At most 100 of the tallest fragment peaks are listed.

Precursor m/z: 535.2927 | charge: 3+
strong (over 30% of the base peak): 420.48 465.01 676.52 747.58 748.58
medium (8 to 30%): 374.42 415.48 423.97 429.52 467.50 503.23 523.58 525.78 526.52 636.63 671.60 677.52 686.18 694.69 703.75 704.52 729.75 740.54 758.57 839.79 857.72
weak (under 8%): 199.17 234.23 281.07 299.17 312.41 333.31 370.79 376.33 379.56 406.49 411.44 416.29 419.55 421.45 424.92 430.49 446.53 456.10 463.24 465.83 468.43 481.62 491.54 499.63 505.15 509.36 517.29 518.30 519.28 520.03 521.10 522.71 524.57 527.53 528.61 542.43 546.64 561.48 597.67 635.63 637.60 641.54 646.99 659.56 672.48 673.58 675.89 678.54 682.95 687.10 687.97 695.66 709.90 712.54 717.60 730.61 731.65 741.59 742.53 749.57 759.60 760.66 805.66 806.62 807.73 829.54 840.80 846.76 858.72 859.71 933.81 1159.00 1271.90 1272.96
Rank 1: VVLVMESVADDLVSK
P(correct): 99%
Monoisotopic mass: 1602.8539 Da; Precursor error: +1.5 ppm; Intensity explained: 69%; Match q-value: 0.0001; From protein: NADP-dependent glyceraldehyde-3-phosphate dehydrogenase (SELMODRAFT_270375, D8QWI7); Residues: 304-318; Order not shown by the fragments: D11-L12
Fragment annotation: y2 +SK at 234.23, y3 +V at 333.31, y5 +DL at 561.48, y6 +D at 676.52, y7 +A at 747.58, y7 2+ at 374.42, y8 +V at 846.76, y8 2+ at 423.97, y9 2+ +S at 467.50, y11 2+ +ME at 597.67, y12 2+ +V at 646.99, y13 2+ +L at 703.75, b3 +VVL at 312.41, b4 +V at 411.44, b5 +M at 542.43, b6 +E at 671.60, b7 +S at 758.57, b8 +V at 857.72, b8 2+ at 429.52, b9 2+ +A at 465.01, b12 +DDL at 1271.90, b12 2+ at 636.63, b13 2+ +V at 686.18, b14 2+ +S at 729.75, y13-H2O 2+ at 694.69, b7-H2O at 740.54, b8-H2O 2+ at 420.48, b6 isotope at 672.48, y6 isotope at 677.52, b7-H2O isotope at 741.59, y7 isotope at 748.58, b7 isotope at 759.60, b8 isotope at 858.72, b12 isotope at 1272.96

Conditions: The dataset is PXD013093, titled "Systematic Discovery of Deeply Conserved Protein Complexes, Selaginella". Species of origin: Selaginella moellendorffii. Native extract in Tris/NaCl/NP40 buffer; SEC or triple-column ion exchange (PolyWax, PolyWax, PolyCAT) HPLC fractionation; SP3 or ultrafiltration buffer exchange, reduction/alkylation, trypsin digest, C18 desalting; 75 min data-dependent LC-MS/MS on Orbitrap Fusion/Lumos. Conditions of this sample: run type: fraction series; material: green tissue; extract: native protein extract, size exclusion chromatography; fraction: SEC fraction 20. Cleaved with trypsin. The mass spectrometer used for acquisition was Orbitrap Fusion Lumos. Expect fragment mass errors of up to 0.5 m/z.